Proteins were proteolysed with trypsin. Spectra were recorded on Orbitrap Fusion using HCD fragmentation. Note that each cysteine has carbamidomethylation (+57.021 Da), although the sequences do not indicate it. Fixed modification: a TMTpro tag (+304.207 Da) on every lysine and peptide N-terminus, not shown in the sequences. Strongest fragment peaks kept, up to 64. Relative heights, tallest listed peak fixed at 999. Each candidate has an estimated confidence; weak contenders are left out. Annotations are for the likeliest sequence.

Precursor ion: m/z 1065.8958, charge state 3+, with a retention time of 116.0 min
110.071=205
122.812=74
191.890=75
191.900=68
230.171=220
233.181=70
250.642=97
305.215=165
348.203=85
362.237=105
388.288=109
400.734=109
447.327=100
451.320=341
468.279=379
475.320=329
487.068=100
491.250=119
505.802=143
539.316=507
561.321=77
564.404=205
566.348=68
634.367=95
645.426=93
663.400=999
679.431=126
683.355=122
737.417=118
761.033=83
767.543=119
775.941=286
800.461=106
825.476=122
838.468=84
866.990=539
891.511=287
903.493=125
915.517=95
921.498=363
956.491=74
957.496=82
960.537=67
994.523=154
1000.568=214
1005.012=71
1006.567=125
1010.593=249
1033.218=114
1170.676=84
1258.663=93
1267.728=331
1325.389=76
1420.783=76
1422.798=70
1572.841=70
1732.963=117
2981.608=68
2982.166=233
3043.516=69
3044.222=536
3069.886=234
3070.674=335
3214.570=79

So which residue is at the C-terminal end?
That is lysine (K).

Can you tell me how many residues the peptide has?
A total of 21 residues.

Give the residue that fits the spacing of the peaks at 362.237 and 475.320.
That is a gap of 113.083, so it matches leucine or isoleucine (L/I) (residue mass 113.084).

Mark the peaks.
y(1) +K = 451.320, y(2) +L = 564.404, y(3) +D = 679.431, y(5) +PD = 891.511, y(9)(2+) = 683.355, b(1) +G = 362.237, b(2) +L = 475.320, b(10)(2+) = 775.941, b(11)(2+) +V = 825.476, y(6)-98 = 960.537, y(8)-98 = 1170.676, y(9)-98 = 1267.728, y(9)-98(2+) = 634.367, b(12)-98 = 1732.963, b(12)-98(2+) = 866.990, b(13)-98(2+) = 915.517, a(2) = 447.327, p-98(3+) = 1033.218, whole tag = 305.215

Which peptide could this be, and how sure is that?
GLPSAGSKEDVT(+79.97)PPLS(+79.97)PDDLK (prob. 90%)

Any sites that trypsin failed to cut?
1, located after K8.